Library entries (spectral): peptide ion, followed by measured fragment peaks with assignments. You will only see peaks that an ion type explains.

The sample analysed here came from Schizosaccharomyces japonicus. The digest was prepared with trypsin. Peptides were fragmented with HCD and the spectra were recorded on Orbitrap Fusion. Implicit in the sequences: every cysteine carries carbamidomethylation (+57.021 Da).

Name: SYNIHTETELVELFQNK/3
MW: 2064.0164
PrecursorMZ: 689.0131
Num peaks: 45
129.1020 3 y1-H2O
136.0757 4 immonium Y
215.1398 3 EL-CO internal
223.1079 16 a2
229.1183 6 VE internal
231.0983 3 TE internal
243.1364 3 EL internal
251.1022 6 b2
261.1562 13 y2
276.1346 5 FQ internal
342.2014 4 ELV internal
371.2032 5 y3-H2O
372.1900 13 y3-NH3
389.2157 14 y3
519.2558 4 y4-NH3
529.2324 7 b9-H2O++
536.2834 53 y4
538.2397 11 b9++
585.7739 7 b10-H2O++
594.7795 13 b10++
615.2892 11 b5
635.8088 3 b11-NH3++
644.3161 7 b11++
649.3671 51 y5
708.8290 3 b12++
716.3398 8 b6
760.4009 13 y6-H2O
761.3890 11 y6-NH3
778.4091 100 y6
794.4001 3 y13++
827.3687 5 b7-H2O
845.3825 18 b7
860.4584 3 y7-NH3
877.4755 42 y7
907.9627 4 y15++
928.4174 9 b8-H2O
946.4250 11 b8
990.5611 10 y8
1047.4763 4 a9
1057.4568 29 b9-H2O
1075.4664 71 b9
1170.5393 8 b10-H2O
1188.5479 47 b10
1287.6248 6 b11
1416.6741 3 b12
Conf.: very strong

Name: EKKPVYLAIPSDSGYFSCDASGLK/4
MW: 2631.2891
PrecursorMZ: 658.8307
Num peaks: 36
120.0801 28 immonium F
136.0750 30 immonium Y
147.1123 5 y1
300.1172 7 PSD internal
317.2181 6 y3
387.1526 4 PSDS internal
404.2481 8 y4
419.1895 4 y8++
444.1698 9 PSDSG internal
456.2701 9 b8-H2O++
475.2848 9 y5
492.7260 10 y9++
521.8118 6 b9++
590.3152 24 y6
607.2355 10 PSDSGY internal
671.3624 5 b12++
734.3904 9 b14-H2O++
734.8959 9 b14-NH3++
743.3990 19 b14++
743.9022 30 b14++ 13C
750.3433 35 y7
786.8408 7 y15-H2O++
787.3353 11 y15-NH3++
795.8362 24 y15++
816.4257 6 b15-NH3++
820.3472 4 y8-NH3
824.9342 17 b15++
825.4315 19 b15++ 13C
837.3751 100 y8
911.5238 8 b8-H2O
929.5432 10 b8
984.4446 54 y9
1024.6140 5 b9-H2O
1025.6077 6 b9-NH3
1042.6244 18 b9
1147.5066 5 y10
Conf.: very strong

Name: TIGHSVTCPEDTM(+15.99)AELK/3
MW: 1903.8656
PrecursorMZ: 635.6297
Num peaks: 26
133.0430 14 immonium C(cam)
147.1126 14 y1
187.1438 26 a2
199.1087 15 PE-CO internal
227.1019 14 PE internal
260.1978 18 y2
262.0836 11 TC internal
409.2234 13 b4
419.6989 13 b8-H2O++
496.2554 17 b5
516.2349 12 y9-H2O++
516.7365 14 y9-NH3++
525.2450 89 y9++
577.3128 16 b6-H2O
595.3212 22 b6
678.3606 41 b7-H2O
696.3708 32 b7
708.3587 18 y6
823.3874 78 y7
838.3841 44 b8-H2O
856.3997 58 b8
934.4177 14 y8-H2O
952.4307 21 y8
985.4830 35 y9-CH4SO
1031.4644 14 y9-H2O
1049.4827 100 y9
Conf.: very strong

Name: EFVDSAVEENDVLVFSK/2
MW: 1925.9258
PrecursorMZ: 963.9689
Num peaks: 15
234.1457 13 y2
249.1231 14 a2
259.1083 10 b2-H2O
277.1201 28 b2
381.2133 52 y3
473.2032 16 b4-H2O
480.2813 29 y4
593.3662 25 y5
631.2770 11 b6-H2O
649.2855 21 b6
921.5059 27 y8
1050.5491 35 y9
1179.5870 100 y10
1278.6616 50 y11
1349.6816 15 y12
Conf.: very strong

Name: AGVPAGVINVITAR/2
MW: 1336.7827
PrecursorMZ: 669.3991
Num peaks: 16
141.1016 5 PA-CO internal
169.0957 5 PA internal
226.1176 7 PAG internal
297.1923 11 a4
325.1863 14 b4
438.2703 4 PAGVI internal
460.2863 13 y4
552.3083 4 b7
555.8343 100 y11++
559.3516 6 y5
673.4000 28 y6
786.4819 56 y7
885.5452 9 y8
942.5708 51 y9
1013.6054 26 y10
1110.6575 42 y11
Conf.: very strong